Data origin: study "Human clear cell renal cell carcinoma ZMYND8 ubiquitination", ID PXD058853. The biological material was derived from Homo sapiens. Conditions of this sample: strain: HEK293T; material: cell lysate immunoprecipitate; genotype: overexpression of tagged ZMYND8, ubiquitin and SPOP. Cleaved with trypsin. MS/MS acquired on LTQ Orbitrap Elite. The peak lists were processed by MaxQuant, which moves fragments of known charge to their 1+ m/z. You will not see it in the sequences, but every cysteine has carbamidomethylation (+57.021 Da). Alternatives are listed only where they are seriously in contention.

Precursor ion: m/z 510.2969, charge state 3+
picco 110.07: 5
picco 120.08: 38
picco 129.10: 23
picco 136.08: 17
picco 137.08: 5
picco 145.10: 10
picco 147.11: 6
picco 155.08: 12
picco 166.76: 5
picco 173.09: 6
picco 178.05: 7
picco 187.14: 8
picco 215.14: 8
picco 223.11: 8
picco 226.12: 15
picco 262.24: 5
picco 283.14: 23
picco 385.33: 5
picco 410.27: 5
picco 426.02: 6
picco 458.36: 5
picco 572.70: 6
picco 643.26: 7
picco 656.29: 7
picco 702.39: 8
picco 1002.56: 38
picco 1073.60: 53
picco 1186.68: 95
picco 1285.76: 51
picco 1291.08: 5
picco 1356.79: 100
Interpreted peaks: 1002.56 y8 | 1073.60 y9 | 1186.68 y10 | 1285.76 y11 | 1356.79 y12 | 173.09 b2 | 155.08 b2-H2O | 226.12 b3-H2O | 145.10 a2
Match: ATAVLAPWPRPPPR (confidence 0.85) or something unlisted (confidence 0.15)
Molecular formula: C72H113N21O16
Calculated monoisotopic mass: 1527.8674 Da
Precursor error: +0.9 ppm
Backbone bonds with an ion: 5 of 13
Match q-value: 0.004
Protein match: RNA-binding protein with serine-rich domain 1 (RNPS1, Q15287)
Organism: Homo sapiens
Precursor neutral mass: 1527.869 Da
Order taken from the database: A1-T2, P7-R14